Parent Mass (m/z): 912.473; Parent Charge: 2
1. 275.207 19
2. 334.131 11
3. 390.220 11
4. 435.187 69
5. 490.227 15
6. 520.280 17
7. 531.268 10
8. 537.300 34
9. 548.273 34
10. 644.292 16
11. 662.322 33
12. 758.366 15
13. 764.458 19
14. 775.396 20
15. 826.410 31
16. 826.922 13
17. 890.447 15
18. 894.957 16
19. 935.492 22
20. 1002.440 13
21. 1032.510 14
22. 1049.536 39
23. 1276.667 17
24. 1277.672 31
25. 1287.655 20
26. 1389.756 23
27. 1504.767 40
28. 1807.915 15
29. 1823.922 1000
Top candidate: TAFDINLNGNNLFDKK, confident, 99%
Backbone bonds with an ion: 9 of 15
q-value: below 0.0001
Protein: Iron complex outermembrane recepter protein (SAMN05444388_101631, A0A1M5H058)
Order not fixed by the main ion series: T1-A2, G9-L12, F13-D14
Peak annotations: 1823.922 p, 435.187 b4, 1504.767 y13, 1049.536 y9, 548.273 b5, 537.300 y4, 662.322 b6, 826.410 y14^2+, 1389.756 y12, 935.492 y8, 1287.655 b12, 775.396 b7, 275.207 y2, 520.280 y4-NH3, 1276.667 y11, 644.292 b6-H2O, 758.366 b7-NH3, 490.227 internal-FDIN, 1032.510 y9-NH3

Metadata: Sample organism: Flavobacterium johnsoniae. Proteins were proteolysed with trypsin. The mass spectrometer was timsTOF Pro.